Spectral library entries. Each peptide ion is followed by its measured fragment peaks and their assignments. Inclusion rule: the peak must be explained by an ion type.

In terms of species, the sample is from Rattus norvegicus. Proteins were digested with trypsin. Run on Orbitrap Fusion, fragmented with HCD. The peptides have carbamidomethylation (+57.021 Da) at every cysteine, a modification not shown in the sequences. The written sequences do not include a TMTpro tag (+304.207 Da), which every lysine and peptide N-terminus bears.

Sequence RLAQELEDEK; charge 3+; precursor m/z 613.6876
305.2144: 45% tag ion
323.2238: 19% b3++
451.3200: 100% y1+
451.7727: 51% b5++
508.3149: 21% b6++
557.3731: 24% b2-NH3+
562.3517: 14% y2-H2O+
572.8367: 20% b7++
580.3624: 65% y2+
628.4100: 20% b3-NH3+
630.3493: 92% b8++
694.8706: 18% b9++
695.3890: 26% y3+
756.4692: 20% b4-NH3+
824.4341: 21% y4+
885.5113: 26% b5-NH3+
902.5374: 17% b5+
1144.6626: 13% b7+
1259.6908: 43% b8+
1388.7345: 14% b9+
Est. probability: 0.98